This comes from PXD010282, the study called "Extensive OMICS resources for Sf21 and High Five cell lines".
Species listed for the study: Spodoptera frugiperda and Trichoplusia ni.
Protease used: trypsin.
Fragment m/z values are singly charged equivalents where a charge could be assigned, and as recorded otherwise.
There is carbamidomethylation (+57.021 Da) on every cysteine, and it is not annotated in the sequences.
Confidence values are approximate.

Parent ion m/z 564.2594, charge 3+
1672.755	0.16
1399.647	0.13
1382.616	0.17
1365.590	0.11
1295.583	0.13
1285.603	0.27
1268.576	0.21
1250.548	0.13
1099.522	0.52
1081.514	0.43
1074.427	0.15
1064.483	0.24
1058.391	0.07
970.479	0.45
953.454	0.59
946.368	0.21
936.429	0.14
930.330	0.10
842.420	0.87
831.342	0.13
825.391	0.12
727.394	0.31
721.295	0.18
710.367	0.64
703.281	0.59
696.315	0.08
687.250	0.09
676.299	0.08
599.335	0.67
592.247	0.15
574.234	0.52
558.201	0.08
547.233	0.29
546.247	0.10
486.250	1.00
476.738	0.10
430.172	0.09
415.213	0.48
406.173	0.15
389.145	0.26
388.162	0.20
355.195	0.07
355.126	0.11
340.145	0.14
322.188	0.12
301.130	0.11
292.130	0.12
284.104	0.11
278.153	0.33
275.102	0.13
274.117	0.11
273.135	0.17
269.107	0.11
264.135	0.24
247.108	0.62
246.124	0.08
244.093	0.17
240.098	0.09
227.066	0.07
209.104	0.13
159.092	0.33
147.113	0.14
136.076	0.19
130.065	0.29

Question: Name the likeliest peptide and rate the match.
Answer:
1) QYNWEQDQIAHMK - 0.99

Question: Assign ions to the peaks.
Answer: 136.076 imm Y, 147.113 y1, 159.092 imm W, 209.104 AH internal, 244.093 QD internal, 264.135 a2, 269.107 HM internal, 273.135 NW-CO internal, 274.117 b2-H2O, 275.102 b2-NH3, 278.153 y2, 292.130 b2, 301.130 NW internal, 322.188 IAH internal, 340.145 AHM internal, 388.162 b3-H2O, 389.145 b3-NH3, 406.173 b3, 415.213 y3, 430.172 NWE internal, 476.738 y8-H2O^2, 486.250 y4, 592.247 b4, 599.335 y5, 703.281 b5-H2O, 710.367 y6-NH3, 721.295 b5, 727.394 y6, 825.391 y7-NH3, 831.342 b6-H2O, 842.420 y7, 946.368 b7-H2O, 953.454 y8-NH3, 970.479 y8, 1074.427 b8-H2O, 1081.514 y9-H2O, 1099.522 y9, 1268.576 y10-NH3, 1285.603 y10, 1382.616 y11-NH3, 1399.647 y11

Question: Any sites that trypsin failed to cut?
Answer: The peptide contains none.